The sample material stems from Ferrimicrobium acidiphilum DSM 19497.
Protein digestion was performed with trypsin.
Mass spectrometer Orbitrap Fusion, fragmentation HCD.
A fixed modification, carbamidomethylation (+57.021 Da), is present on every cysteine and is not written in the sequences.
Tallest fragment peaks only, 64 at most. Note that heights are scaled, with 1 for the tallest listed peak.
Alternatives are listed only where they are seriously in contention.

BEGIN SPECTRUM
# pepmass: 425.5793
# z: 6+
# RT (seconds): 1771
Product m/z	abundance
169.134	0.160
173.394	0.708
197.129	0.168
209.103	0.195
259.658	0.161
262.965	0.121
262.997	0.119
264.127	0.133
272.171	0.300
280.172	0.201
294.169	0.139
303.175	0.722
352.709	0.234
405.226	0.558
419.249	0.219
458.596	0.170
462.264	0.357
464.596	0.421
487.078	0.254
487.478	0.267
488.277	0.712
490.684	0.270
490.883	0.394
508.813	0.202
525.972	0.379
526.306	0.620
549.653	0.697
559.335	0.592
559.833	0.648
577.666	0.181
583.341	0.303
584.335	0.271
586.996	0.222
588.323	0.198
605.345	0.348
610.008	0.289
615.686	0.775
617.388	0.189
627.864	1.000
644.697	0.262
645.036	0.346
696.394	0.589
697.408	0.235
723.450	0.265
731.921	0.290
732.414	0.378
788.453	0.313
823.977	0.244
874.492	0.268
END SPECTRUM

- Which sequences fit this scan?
  1) VPVAHLSPTALAHHTHRPILQPR (99%)

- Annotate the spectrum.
  169.134 = a2, 197.129 = b2, 209.103 = int AH, 272.171 = y2, 294.169 = int HR, 352.709 = b7²⁺, 405.226 = int PVAH, 464.596 = y11³⁺, 488.277 = y12³⁺, 508.813 = y8²⁺, 525.972 = y13³⁺, 526.306 = y13³⁺+i, 549.653 = y14³⁺, 559.335 = y9²⁺, 559.833 = y9²⁺+i, 583.341 = y15³⁺, 605.345 = int PVAHLS, 615.686 = y16³⁺, 617.388 = b6, 627.864 = y10²⁺, 644.697 = y17³⁺, 645.036 = y17³⁺+i, 696.394 = y11²⁺, 723.450 = y6, 731.921 = y12²⁺, 788.453 = y13²⁺, 823.977 = y14²⁺, 874.492 = y15²⁺

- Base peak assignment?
  The signal at m/z 627.864 corresponds to y10²⁺, namely the last 10 residues (HTHRPILQPR), charge 2+.